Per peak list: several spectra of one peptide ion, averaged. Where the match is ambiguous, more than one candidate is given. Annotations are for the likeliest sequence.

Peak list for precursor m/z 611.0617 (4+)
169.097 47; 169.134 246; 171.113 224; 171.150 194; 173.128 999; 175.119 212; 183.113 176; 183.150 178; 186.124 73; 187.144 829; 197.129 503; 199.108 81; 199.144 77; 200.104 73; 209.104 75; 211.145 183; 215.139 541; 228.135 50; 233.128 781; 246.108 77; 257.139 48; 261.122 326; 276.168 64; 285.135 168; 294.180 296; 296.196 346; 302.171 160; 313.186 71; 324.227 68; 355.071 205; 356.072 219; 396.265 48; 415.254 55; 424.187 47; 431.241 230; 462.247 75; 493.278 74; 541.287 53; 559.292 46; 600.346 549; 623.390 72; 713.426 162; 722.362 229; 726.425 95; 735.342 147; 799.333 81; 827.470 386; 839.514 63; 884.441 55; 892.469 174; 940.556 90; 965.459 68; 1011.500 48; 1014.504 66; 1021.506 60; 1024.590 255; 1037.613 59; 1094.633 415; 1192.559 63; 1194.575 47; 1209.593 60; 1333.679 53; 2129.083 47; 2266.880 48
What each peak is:
y2	294.180
y3	431.241
y4	559.292
y5	722.362
y7	892.469
y8	1021.506
y15++	965.459
b2	215.139
b4	415.254
y2-H2O	276.168
y4-H2O	541.287
b2-H2O	197.129
b3-H2O	296.196
a2	187.144
int TVT	302.171
int PYY	424.187
First choice: LTVTPYYNRPSQEGLYQHFK (confidence 0.99)
Theoretical neutral mass: 2440.2175 Da | Explained intensity: 32% | Source protein: 4-hydroxy-tetrahydrodipicolinate synthase (dapA, P0A6L2) | Location: 101-120 | Taxon: Escherichia coli

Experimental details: Origin (species): Escherichia coli. Which fragmentation method? HCD.